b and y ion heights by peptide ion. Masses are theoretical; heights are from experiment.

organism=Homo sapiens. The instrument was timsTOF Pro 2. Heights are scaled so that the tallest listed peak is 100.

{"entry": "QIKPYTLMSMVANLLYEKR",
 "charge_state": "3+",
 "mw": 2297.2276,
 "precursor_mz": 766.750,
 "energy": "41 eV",
 "msms": {"303.214": [17, "y2+"], "354.706": [23, "y5++"], "366.208": [29, "b6++"], "370.245": [20, "b3+"], "432.257": [55, "y3+"], "467.298": [18, "b4+"], "468.269": [16, "y7++"], "488.270": [24, "b8++"], "503.788": [37, "y8++"], "531.786": [100, "b9++"], "553.322": [28, "y9++"], "595.320": [65, "y4+"], "597.307": [24, "b10++"], "646.841": [26, "b11++"], "662.358": [27, "y11++"], "682.359": [19, "b12++"], "708.404": [58, "y5+"], "727.878": [16, "y12++"], "731.409": [18, "b6+"], "739.381": [27, "b13++"], "784.420": [13, "y13++"], "795.923": [29, "b14++"], "821.488": [52, "y6+"], "844.493": [27, "b7+"], "935.531": [23, "y7+"], "965.002": [20, "y16++"], "975.533": [10, "b8+"], "1006.568": [21, "y8+"], "1029.050": [34, "y17++"], "1062.565": [26, "b9+"], "1105.636": [15, "y9+"], "1193.606": [9, "b10+"], "1236.677": [24, "y10+"], "1323.709": [3, "y11+"], "1454.749": [23, "y12+"]}}

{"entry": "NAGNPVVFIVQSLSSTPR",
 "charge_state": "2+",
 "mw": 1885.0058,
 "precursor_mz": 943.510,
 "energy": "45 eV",
 "msms": {"357.152": [46, "b4+"], "373.219": [64, "y3+"], "454.204": [47, "b5+"], "547.283": [5, "y5+"], "553.273": [100, "b6+"], "652.341": [34, "b7+"], "660.367": [36, "y6+"], "747.400": [38, "y7+"], "799.410": [33, "b8+"], "875.458": [36, "y8+"], "912.494": [13, "b9+"], "974.527": [49, "y9+"], "1011.562": [39, "b10+"], "1087.611": [31, "y10+"], "1139.621": [36, "b11+"], "1234.679": [32, "y11+"], "1333.747": [52, "y12+"], "1529.869": [14, "y14+"]}}

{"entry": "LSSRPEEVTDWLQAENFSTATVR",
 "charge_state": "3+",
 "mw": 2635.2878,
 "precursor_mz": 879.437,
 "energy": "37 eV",
 "msms": {"201.123": [3, "b2+"], "375.235": [18, "y3+"], "391.214": [35, "y7++"], "444.257": [29, "b4+"], "446.272": [28, "y4+"], "448.235": [34, "y8++"], "449.735": [22, "b8++"], "500.259": [30, "b9++"], "512.757": [33, "y9++"], "541.309": [15, "b5+"], "547.320": [29, "y5+"], "548.275": [34, "y10++"], "557.772": [24, "b10++"], "612.304": [29, "y11++"], "634.352": [100, "y6+"], "650.812": [43, "b11++"], "668.846": [59, "y12++"], "670.352": [48, "b6+"], "707.354": [95, "b12++"], "761.886": [23, "y13++"], "771.383": [68, "b13++"], "781.420": [37, "y7+"], "799.394": [32, "b7+"], "806.902": [54, "b14++"], "869.923": [19, "y15++"], "871.423": [43, "b15++"], "895.463": [70, "y8+"], "898.463": [30, "b8+"], "919.458": [42, "y16++"], "928.445": [22, "b16++"], "999.511": [22, "b9+"], "1001.979": [27, "b17++"], "1024.506": [46, "y9+"], "1045.495": [19, "b18++"], "1095.543": [69, "y10+"], "1096.019": [8, "b19++"], "1097.027": [30, "y19++"], "1114.537": [46, "b10+"], "1131.537": [32, "b20++"], "1218.593": [26, "y21++"], "1223.601": [23, "y11+"], "1300.617": [20, "b11+"], "1336.686": [27, "y12+"], "1413.701": [22, "b12+"], "1522.765": [22, "y13+"]}}

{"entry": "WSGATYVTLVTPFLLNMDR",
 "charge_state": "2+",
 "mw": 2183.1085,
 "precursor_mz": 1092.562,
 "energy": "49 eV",
 "msms": {"666.288": [100, "b6+"], "765.357": [52, "b7+"], "908.466": [39, "y7+"], "979.488": [37, "b9+"], "1005.519": [71, "y8+"], "1106.566": [54, "y9+"], "1205.635": [68, "y10+"], "1318.719": [9, "y11+"], "1419.766": [47, "y12+"]}}

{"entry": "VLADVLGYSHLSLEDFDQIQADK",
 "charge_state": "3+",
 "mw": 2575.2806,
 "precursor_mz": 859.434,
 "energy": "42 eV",
 "msms": {"213.160": [36, "b2+"], "284.197": [65, "b3+"], "333.177": [48, "y3+"], "399.224": [72, "b4+"], "461.235": [78, "y4+"], "498.292": [67, "b5+"], "528.280": [51, "b10++"], "574.320": [41, "y5+"], "611.376": [87, "b6+"], "628.338": [46, "b12++"], "661.317": [47, "y11++"], "668.398": [80, "b7+"], "702.378": [57, "y6+"], "761.375": [54, "y13++"], "817.405": [48, "y7+"], "829.905": [44, "y14++"], "954.952": [40, "y16++"], "964.473": [37, "y8+"], "983.463": [68, "y17++"], "1040.005": [73, "y18++"], "1079.500": [30, "y9+"], "1089.539": [23, "y19++"], "1147.053": [37, "y20++"], "1182.571": [100, "y21++"], "1215.595": [52, "b22++"], "1239.113": [42, "y22++"], "1408.659": [35, "y12+"], "1497.795": [36, "b14+"], "1521.743": [23, "y13+"]}}

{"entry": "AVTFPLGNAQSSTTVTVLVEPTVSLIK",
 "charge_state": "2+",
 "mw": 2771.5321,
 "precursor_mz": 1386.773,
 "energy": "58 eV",
 "msms": {"757.482": [10, "y7+"], "886.524": [100, "y8+"], "999.526": [57, "b10+"], "1086.558": [47, "b11+"], "1098.677": [63, "y10+"], "1686.989": [10, "y16+"]}}

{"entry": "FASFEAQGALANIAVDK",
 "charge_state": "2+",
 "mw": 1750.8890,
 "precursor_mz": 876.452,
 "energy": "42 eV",
 "msms": {"262.140": [36, "y2+"], "306.145": [35, "b3+"], "361.208": [14, "y3+"], "432.245": [34, "y4+"], "453.213": [18, "b4+"], "545.329": [19, "y5+"], "582.256": [49, "b5+"], "653.293": [44, "b6+"], "659.372": [53, "y6+"], "730.409": [59, "y7+"], "781.352": [33, "b7+"], "838.373": [34, "b8+"], "843.493": [29, "y8+"], "909.410": [31, "b9+"], "914.531": [25, "y9+"], "971.552": [100, "y10+"], "1022.494": [22, "b10+"], "1093.531": [11, "b11+"], "1099.611": [44, "y11+"], "1170.648": [35, "y12+"], "1207.574": [3, "b12+"], "1299.690": [25, "y13+"], "1320.658": [14, "b13+"], "1391.695": [10, "b14+"], "1446.759": [5, "y14+"], "1490.764": [14, "b15+"], "1533.791": [16, "y15+"]}}

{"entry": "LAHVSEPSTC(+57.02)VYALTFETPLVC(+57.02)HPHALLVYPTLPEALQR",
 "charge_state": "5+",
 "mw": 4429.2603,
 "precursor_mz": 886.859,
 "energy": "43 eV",
 "msms": {"322.187": [43, "b3+"], "357.201": [58, "y6++"], "411.211": [38, "b8++"], "413.743": [57, "y7++"], "416.262": [41, "y3+"], "421.256": [41, "b4+"], "461.735": [40, "b9++"], "487.299": [54, "y4+"], "512.793": [43, "y9++"], "541.750": [67, "b10++"], "591.285": [100, "b11++"], "594.325": [62, "y10++"], "616.341": [20, "y5+"], "637.330": [77, "b6+"], "708.335": [60, "b13++"], "713.394": [98, "y6+"], "734.383": [36, "b7+"], "815.401": [22, "b15++"], "821.415": [11, "b8+"], "826.478": [43, "y7+"], "922.463": [6, "b9+"], "927.526": [10, "y8+"], "1024.579": [41, "y9+"], "1082.494": [26, "b10+"], "1107.596": [30, "y19++"], "1158.583": [35, "b21++"], "1181.562": [42, "b11+"], "1187.642": [17, "y10+"], "1212.665": [35, "y21++"], "1286.710": [34, "y11+"], "1415.662": [25, "b13+"], "1451.768": [17, "y25++"]}}

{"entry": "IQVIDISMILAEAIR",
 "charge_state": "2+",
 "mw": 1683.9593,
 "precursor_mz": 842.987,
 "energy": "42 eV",
 "msms": {"242.150": [69, "b2+"], "288.203": [36, "y2+"], "341.218": [92, "b3+"], "359.240": [32, "y3+"], "454.302": [84, "b4+"], "488.283": [35, "y4+"], "559.320": [52, "y5+"], "569.329": [81, "b5+"], "672.404": [57, "y6+"], "682.413": [19, "b6+"], "769.445": [19, "b7+"], "785.488": [100, "y7+"], "900.486": [35, "b8+"], "916.528": [62, "y8+"], "1003.560": [69, "y9+"], "1013.570": [36, "b9+"], "1116.645": [3, "y10+"], "1126.654": [10, "b10+"], "1197.691": [18, "b11+"], "1231.672": [40, "y11+"], "1344.755": [3, "y12+"], "1443.824": [48, "y13+"]}}

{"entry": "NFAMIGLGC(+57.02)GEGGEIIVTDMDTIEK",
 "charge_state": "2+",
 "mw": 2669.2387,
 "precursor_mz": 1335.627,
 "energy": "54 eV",
 "msms": {"333.156": [61, "b3+"], "389.239": [100, "y3+"], "464.196": [51, "b4+"], "490.287": [30, "y4+"], "577.280": [57, "b5+"], "605.314": [51, "y5+"], "634.302": [73, "b6+"], "747.386": [57, "b7+"], "804.407": [33, "b8+"], "851.382": [80, "y7+"], "952.429": [72, "y8+"], "964.438": [8, "b9+"], "1021.459": [39, "b10+"], "1051.498": [52, "y9+"], "1150.502": [20, "b11+"], "1164.582": [30, "y10+"], "1264.545": [16, "b13+"], "1277.666": [38, "y11+"], "1406.708": [36, "y12+"], "1506.672": [40, "b15+"], "1520.751": [55, "y14+"], "1619.756": [20, "b16+"]}}

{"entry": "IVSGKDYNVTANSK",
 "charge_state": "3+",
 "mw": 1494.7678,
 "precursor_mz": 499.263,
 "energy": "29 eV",
 "msms": {"348.188": [58, "y3+"], "419.225": [50, "y4+"], "520.273": [63, "y5+"], "570.288": [64, "y10++"], "598.799": [45, "y11++"], "619.341": [26, "y6+"], "642.315": [100, "y12++"], "691.849": [46, "y13++"], "733.384": [51, "y7+"], "763.398": [25, "b7+"], "877.441": [35, "b8+"], "896.447": [29, "y8+"], "1011.474": [31, "y9+"], "1349.670": [4, "b13+"]}}

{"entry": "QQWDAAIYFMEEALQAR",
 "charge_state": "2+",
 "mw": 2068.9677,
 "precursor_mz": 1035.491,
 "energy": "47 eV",
 "msms": {"246.156": [23, "y2+"], "257.124": [100, "b2+"], "374.215": [78, "y3+"], "443.204": [92, "b3+"], "487.299": [51, "y4+"], "558.231": [68, "b4+"], "558.336": [61, "y5+"], "629.268": [38, "b5+"], "687.378": [68, "y6+"], "700.305": [66, "b6+"], "813.389": [69, "b7+"], "816.421": [56, "y7+"], "947.461": [88, "y8+"], "976.452": [66, "b8+"], "1094.530": [72, "y9+"], "1123.521": [84, "b9+"], "1257.593": [39, "y10+"], "1370.677": [23, "y11+"], "1441.714": [51, "y12+"], "1512.646": [23, "b12+"], "1512.752": [83, "y13+"]}}

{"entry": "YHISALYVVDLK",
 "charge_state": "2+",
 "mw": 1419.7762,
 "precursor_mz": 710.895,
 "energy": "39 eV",
 "msms": {"260.197": [37, "y2+"], "301.130": [100, "b2+"], "375.224": [78, "y3+"], "414.214": [37, "b3+"], "474.292": [39, "y4+"], "501.246": [58, "b4+"], "572.283": [18, "b5+"], "573.361": [29, "y5+"], "685.367": [54, "b6+"], "736.424": [30, "y6+"], "848.430": [24, "b7+"], "849.508": [29, "y7+"], "920.545": [21, "y8+"], "947.499": [18, "b8+"], "1007.577": [30, "y9+"], "1120.661": [38, "y10+"], "1161.594": [27, "b10+"]}}